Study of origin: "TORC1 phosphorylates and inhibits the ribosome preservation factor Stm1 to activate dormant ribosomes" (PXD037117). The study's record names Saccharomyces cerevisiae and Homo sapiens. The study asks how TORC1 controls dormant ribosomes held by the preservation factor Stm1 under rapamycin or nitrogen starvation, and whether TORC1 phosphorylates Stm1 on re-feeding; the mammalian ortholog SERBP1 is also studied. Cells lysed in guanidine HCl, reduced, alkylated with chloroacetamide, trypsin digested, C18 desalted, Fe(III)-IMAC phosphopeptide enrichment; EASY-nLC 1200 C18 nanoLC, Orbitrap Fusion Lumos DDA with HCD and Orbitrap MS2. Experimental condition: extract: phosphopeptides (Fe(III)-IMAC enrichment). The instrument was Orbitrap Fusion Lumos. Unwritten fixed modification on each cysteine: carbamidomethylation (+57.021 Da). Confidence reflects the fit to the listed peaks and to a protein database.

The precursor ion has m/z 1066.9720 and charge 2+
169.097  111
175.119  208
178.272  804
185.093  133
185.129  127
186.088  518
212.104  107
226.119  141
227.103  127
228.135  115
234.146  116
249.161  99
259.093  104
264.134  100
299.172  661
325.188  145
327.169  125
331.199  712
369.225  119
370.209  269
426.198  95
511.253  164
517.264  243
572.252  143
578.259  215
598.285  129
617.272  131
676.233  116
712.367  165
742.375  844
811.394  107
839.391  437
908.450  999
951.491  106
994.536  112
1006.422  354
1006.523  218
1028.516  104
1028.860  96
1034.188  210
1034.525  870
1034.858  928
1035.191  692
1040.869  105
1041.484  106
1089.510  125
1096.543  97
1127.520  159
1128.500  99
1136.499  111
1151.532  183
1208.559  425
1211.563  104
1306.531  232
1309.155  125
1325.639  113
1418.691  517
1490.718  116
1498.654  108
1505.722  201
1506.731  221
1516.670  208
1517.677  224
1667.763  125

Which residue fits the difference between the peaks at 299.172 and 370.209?
It works out to 71.037, which fits alanine (A) (residue mass 71.037).

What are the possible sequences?
ANLACSPLGGGEPS[+79.9663]PGAGEPSK
Certainty: confident

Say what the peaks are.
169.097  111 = ?
175.119  208 = ?
178.272  804 = ?
185.093  133 = internal SP
185.129  127 = internal LA
186.088  518 = b2
212.104  107 = ?
226.119  141 = internal PGA
227.103  127 = internal EP
228.135  115 = internal NL
234.146  116 = y2
249.161  99 = ?
259.093  104 = ?
264.134  100 = ?
299.172  661 = b3
325.188  145 = internal PLGG
327.169  125 = ?
331.199  712 = y3
369.225  119 = ?
370.209  269 = b4
426.198  95 = ?
511.253  164 = internal PLGGGE
517.264  243 = y5
572.252  143 = ?
578.259  215 = ?
598.285  129 = ?
617.272  131 = b6
676.233  116 = ?
712.367  165 = ?
742.375  844 = y8
811.394  107 = y9-H3PO4
839.391  437 = ?
908.450  999 = y10-H3PO4
951.491  106 = ?
994.536  112 = ?
1006.422  354 = y10
1006.523  218 = ?
1028.516  104 = ?
1028.860  96 = ?
1034.188  210 = ?
1034.525  870 = ?
1034.858  928 = ?
1035.191  692 = ?
1040.869  105 = ?
1041.484  106 = ?
1089.510  125 = ?
1096.543  97 = ?
1127.520  159 = b12
1128.500  99 = ?
1136.499  111 = ?
1151.532  183 = y13-H3PO4
1208.559  425 = y14-H3PO4
1211.563  104 = ?
1306.531  232 = y14
1309.155  125 = ?
1325.639  113 = ?
1418.691  517 = y16-H3PO4
1490.718  116 = ?
1498.654  108 = y16-H2O
1505.722  201 = y17-H3PO4
1506.731  221 = y17-H3PO4 M+1
1516.670  208 = y16
1517.677  224 = y16 M+1
1667.763  125 = ?

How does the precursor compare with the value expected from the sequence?
Calculated m/z 1066.9696 implies an error of +2.3 ppm.

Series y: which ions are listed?
y2, y3, y5, y8, y10, y14 and y16.